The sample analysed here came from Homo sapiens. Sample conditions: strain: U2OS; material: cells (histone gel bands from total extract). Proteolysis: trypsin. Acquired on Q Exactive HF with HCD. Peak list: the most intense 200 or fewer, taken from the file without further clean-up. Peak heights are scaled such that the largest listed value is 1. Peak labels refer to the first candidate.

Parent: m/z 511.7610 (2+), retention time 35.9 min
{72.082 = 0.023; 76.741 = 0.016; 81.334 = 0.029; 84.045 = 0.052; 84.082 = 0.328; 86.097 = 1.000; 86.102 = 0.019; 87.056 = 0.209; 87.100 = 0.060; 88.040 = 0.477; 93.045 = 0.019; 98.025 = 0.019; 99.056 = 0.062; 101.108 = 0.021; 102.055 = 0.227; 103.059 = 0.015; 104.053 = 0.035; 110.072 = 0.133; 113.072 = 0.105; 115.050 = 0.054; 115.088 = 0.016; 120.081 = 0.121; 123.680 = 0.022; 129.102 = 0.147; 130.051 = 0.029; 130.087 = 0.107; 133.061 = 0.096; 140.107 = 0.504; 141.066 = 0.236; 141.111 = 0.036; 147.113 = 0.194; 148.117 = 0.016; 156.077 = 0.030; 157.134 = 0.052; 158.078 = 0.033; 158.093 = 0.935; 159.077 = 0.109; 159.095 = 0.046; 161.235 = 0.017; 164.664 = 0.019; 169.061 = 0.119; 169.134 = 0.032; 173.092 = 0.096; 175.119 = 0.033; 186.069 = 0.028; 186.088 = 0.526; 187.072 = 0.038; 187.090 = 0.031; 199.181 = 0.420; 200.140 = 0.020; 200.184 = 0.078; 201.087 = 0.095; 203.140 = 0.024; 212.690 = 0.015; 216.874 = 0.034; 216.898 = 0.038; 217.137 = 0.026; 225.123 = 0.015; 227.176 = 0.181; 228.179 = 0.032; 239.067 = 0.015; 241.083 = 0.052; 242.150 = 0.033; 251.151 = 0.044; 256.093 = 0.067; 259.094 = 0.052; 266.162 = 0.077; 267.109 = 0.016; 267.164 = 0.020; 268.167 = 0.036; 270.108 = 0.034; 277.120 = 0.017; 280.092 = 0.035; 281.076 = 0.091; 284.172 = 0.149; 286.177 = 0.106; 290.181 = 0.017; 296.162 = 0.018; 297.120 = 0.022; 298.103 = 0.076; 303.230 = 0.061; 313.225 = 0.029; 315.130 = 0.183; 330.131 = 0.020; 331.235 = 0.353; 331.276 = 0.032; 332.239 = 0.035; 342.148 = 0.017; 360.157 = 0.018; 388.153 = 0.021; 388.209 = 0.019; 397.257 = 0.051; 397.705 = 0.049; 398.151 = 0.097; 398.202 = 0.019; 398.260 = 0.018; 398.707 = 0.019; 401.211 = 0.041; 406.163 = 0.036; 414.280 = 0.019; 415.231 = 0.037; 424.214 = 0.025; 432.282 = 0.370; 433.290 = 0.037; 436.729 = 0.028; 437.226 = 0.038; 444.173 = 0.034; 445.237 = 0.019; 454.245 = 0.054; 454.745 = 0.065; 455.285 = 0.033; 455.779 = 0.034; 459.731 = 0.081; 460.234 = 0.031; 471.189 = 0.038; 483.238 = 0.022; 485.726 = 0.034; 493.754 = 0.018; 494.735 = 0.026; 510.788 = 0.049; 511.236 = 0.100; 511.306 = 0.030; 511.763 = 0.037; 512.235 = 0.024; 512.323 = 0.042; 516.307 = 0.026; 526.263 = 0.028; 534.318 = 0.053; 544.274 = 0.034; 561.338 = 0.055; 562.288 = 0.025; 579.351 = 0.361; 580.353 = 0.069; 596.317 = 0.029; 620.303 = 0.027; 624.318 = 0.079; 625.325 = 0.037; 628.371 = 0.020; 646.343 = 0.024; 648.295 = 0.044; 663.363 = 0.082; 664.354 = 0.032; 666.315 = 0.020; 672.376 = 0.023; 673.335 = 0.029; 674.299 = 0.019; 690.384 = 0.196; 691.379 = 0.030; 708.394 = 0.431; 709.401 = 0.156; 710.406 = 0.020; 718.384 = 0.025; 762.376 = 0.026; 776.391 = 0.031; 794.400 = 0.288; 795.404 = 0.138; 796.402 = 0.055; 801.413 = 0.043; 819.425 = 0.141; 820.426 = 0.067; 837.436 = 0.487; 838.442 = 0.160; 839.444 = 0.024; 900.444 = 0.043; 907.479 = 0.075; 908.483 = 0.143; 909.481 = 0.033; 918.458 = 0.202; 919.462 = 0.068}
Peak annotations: 147.113 [y1]; 331.235 [y2]; 432.282 [y3]; 579.351 [y4]; 290.181 [y4(2+)]; 708.394 [y5]; 837.436 [y6]; 454.745 [y7(2+)]; 186.088 [b2]; 315.130 [b3]; 444.173 [b4]; 129.102 [y1-H2O]; 130.087 [y1-NH3]; 313.225 [y2-H2O]; 561.338 [y4-H2O]; 690.384 [y5-H2O]; 819.425 [y6-H2O]; 169.061 [b2-NH3]; 297.120 [b3-H2O]; 298.103 [b3-NH3]; 87.056 [a1]; 158.093 [a2]; 511.763 [precursor(2+)]; 173.092 [internal AE-CO]; 201.087 [internal AE]; 241.083 [internal EE-H2O]; 259.094 [internal EE]; 268.167 [internal TK(+56.03)-H2O]; 277.120 [internal EF]; 286.177 [internal TK(+56.03)]; 330.131 [internal AEE]; 388.153 [internal EEF-H2O]; 406.163 [internal EEF]; 562.288 [internal EFTK(+56.03)]; 84.045 [imm(E-H2O)]; 84.082 [imm(K-NH3)]; 101.108 [imm(K)]; 102.055 [imm(E)]; 120.081 [imm(F)]; 103.059 [imm(E) 13C]; 148.117 [y1 13C]; 159.095 [a2 13C]; 187.090 [b2 13C]; 332.239 [y2 13C]; 433.290 [y3 13C]; 580.353 [y4 13C]; 709.401 [y5 13C]; 710.406 [y5 13C2]; 820.426 [y6-H2O 13C]; 838.442 [y6 13C]; 839.444 [y6 13C2]
Interpretation: NAEEFTK(+56.03)K
ID confidence: 90%
PTMs: propionylation on K7 | Molecular formula: C45H71N11O16 | Monoisotopic mass: 1021.5080 Da | Precursor error: -0.6 ppm | Explained intensity: 47% | Neutral mass: 1021.507 Da | Residues the ladder does not order: none